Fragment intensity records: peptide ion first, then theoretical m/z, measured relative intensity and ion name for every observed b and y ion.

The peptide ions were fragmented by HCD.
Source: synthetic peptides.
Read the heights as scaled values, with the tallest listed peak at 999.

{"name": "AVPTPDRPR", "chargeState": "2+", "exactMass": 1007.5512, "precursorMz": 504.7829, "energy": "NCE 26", "data": [[171.113, 50, "b2"], [175.119, 10, "y1"], [272.172, 20, "y2"], [320.680, 40, "y5^2"], [419.730, 999, "y7^2"], [428.273, 110, "y3"], [469.264, 30, "y8^2"], [581.293, 20, "b6"], [640.353, 60, "y5"], [737.394, 10, "b7"], [741.400, 20, "y6"], [838.453, 110, "y7"]]}

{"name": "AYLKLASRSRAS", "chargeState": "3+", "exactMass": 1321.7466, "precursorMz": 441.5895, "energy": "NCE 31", "data": [[106.050, 70, "y1"], [235.108, 140, "b2"], [367.699, 40, "y7^2"], [374.224, 50, "b7^2"], [424.241, 210, "y8^2"], [488.288, 549, "y9^2"], [544.830, 999, "y10^2"], [626.362, 150, "y11^2"]]}

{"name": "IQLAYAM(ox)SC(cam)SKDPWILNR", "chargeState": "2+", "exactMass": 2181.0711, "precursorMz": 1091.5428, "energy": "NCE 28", "data": [[175.119, 60, "y1"], [242.150, 140, "b2"], [289.162, 60, "y2"], [355.234, 100, "b3"], [402.246, 170, "y3"], [426.271, 100, "b4"], [515.330, 50, "y4"], [589.334, 20, "b5"], [660.372, 50, "b6"], [761.861, 30, "y12^2"], [797.379, 60, "y13^2"], [798.462, 999, "y6"], [807.407, 20, "b7"], [878.911, 130, "y14^2"], [890.923, 10, "b15^2"], [913.489, 140, "y7"], [914.429, 130, "y15^2"], [970.971, 170, "y16^2"], [1035.001, 50, "y17^2"], [1041.584, 20, "y8"], [1128.616, 50, "y9"], [1288.647, 50, "y10"], [1375.679, 110, "y11"], [1384.624, 370, "b12"], [1522.714, 50, "y12"], [1593.751, 60, "y13"], [1756.815, 10, "y14"]]}

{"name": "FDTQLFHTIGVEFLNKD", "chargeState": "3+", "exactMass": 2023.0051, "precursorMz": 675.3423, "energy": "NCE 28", "data": [[134.045, 120, "y1"], [262.140, 170, "y2"], [263.103, 739, "b2"], [376.183, 230, "y3"], [489.267, 120, "y4"], [580.790, 80, "b10^2"], [630.325, 90, "b11^2"], [636.335, 240, "y5"], [636.833, 110, "y11^2"], [694.846, 130, "b12^2"], [710.367, 310, "y12^2"], [765.378, 240, "y6"], [766.909, 260, "y13^2"], [830.938, 130, "y14^2"], [864.446, 120, "y7"], [881.462, 999, "y15^2"], [921.468, 440, "y8"], [938.976, 460, "y16^2"], [1034.552, 150, "y9"], [1135.599, 110, "y10"], [1160.573, 100, "b10"]]}

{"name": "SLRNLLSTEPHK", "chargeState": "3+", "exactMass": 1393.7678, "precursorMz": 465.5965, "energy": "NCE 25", "data": [[147.113, 30, "y1"], [201.123, 20, "b2"], [284.172, 40, "y2"], [292.679, 160, "b5^2"], [306.161, 40, "y5^2"], [349.221, 70, "b6^2"], [349.677, 140, "y6^2"], [381.224, 280, "y3"], [392.737, 50, "b7^2"], [406.219, 30, "y7^2"], [471.267, 100, "b4"], [510.267, 50, "y4"], [584.352, 749, "b5"], [597.833, 50, "y10^2"], [611.315, 200, "y5"], [624.838, 30, "b11^2"], [697.436, 170, "b6"], [698.347, 999, "y6"], [784.468, 40, "b7"], [811.431, 60, "y7"], [885.515, 10, "b8"]]}

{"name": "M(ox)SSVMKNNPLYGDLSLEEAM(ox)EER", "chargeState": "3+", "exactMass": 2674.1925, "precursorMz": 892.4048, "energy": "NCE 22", "data": [[175.119, 111, "y1"], [433.204, 111, "y3"], [559.770, 444, "b10^2"], [580.240, 333, "y4"], [641.302, 333, "b11^2"], [651.277, 222, "y5"], [727.326, 555, "b13^2"], [779.341, 222, "y13^2"], [780.319, 444, "y6"], [783.868, 666, "b14^2"], [827.384, 333, "b15^2"], [883.926, 666, "b16^2"], [884.409, 777, "y15^2"], [908.396, 333, "b8"], [909.362, 999, "y7"], [948.448, 444, "b17^2"], [1012.969, 222, "b18^2"], [1022.446, 555, "y8"], [1048.487, 222, "b19^2"], [1109.478, 666, "y9"], [1118.533, 111, "b10"], [1222.562, 111, "y10"], [1394.610, 444, "y12"], [1557.674, 222, "y13"]]}